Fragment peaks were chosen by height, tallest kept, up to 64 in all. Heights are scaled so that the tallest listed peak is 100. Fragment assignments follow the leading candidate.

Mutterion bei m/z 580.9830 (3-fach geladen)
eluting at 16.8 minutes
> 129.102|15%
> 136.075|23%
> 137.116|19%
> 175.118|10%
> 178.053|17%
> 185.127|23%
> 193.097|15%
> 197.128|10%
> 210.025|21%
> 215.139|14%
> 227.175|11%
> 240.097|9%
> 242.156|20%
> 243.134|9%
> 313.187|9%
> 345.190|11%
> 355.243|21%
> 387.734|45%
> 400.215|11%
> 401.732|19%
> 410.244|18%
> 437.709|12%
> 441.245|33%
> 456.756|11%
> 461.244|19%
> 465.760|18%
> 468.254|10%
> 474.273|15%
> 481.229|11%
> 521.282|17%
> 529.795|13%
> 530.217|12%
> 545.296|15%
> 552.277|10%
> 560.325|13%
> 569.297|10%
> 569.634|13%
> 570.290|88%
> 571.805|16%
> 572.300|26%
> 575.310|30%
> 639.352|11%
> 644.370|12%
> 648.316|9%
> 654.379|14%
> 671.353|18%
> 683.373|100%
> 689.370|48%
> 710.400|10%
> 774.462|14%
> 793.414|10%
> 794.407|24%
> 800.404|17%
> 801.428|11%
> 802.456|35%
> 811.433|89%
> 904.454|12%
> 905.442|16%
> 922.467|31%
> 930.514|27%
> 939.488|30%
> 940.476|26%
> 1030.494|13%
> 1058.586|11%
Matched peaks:
  185.127 y1
  313.187 y2
  441.245 y3
  570.290 y4
  683.373 y5
  811.433 y6
  939.488 y7
  560.325 b4
  689.370 b5
  345.190 b5²⁺
  802.456 b6
  401.732 b6²⁺
  930.514 b7
  465.760 b7²⁺
  529.795 b8²⁺
  552.277 y4-H2O
  793.414 y6-H2O
  794.407 y6-NH3
  922.467 y7-NH3
  461.244 y7-H2O²⁺
  456.756 b7-H2O²⁺
  521.282 b8-NH3²⁺
  774.462 a6
  575.310 p-NH3³⁺
  215.139 int(EL-CO)
  243.134 int(EL)
Interpretation: R[+10.0083]K[+8.0142]QEELQQLEQQR[+10.0083]
Certainty: 0.99
Modified residues: a heavy SILAC label on R1, a heavy SILAC label on K2 and a heavy SILAC label on R13 | Matched intensity: 56% | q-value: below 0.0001 | Species: Homo sapiens | Neutral mass: 1739.927 Da | Residues whose order the peaks leave open: R1-E4

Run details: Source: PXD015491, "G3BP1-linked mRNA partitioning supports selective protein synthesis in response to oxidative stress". Sample source (organism): Homo sapiens. Experimental condition: strain: PC-3; material: cells; extract: streptavidin pull-down of APEX-biotinylated proteins; silac mix: light empty-vector APEX control and heavy APEX-G3BP1. For digestion, trypsin was used. Data were collected with HCD fragmentation on Orbitrap Fusion Lumos.